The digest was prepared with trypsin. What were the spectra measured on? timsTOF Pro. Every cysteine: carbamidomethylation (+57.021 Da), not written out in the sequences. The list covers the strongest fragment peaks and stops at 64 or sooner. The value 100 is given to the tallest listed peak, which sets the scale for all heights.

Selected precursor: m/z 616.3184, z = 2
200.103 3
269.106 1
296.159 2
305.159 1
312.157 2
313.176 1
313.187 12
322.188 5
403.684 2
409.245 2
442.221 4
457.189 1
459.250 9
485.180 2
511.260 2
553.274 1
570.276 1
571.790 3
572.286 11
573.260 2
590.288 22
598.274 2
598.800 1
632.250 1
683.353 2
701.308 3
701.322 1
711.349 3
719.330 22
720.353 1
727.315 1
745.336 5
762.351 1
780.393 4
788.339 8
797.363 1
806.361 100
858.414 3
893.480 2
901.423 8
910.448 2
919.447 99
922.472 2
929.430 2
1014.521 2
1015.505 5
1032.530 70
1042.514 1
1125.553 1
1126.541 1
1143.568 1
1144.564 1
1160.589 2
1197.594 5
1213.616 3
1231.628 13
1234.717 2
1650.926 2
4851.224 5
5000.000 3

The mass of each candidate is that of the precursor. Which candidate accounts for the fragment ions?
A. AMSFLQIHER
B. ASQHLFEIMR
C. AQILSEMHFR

Option: C; peptide: AQILSEMHFR. Count the b and y ions that match: 1 for A, 1 for B and 12 for C.

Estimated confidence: 0.99
Assignments: y2 322.19, y3 459.25, y4 590.29, y5 719.33, y6 806.36, y6^2 403.68, y7 919.45, y8 1032.53, y9 1160.59, b2 200.10, b3 313.19, b8 910.45, y2-NH3 305.16, y3-NH3 442.22, y4-NH3 573.26, y5-H2O 701.32, y8-H2O 1014.52, y8-NH3 1015.51, y9-NH3 1143.57, y9-H2O^2 571.79, y9-NH3^2 572.29, b3-NH3 296.16, b4-NH3 409.25, p 1231.63, internal MH 269.11, internal SEMH 485.18, y9-NH3 13C 1144.56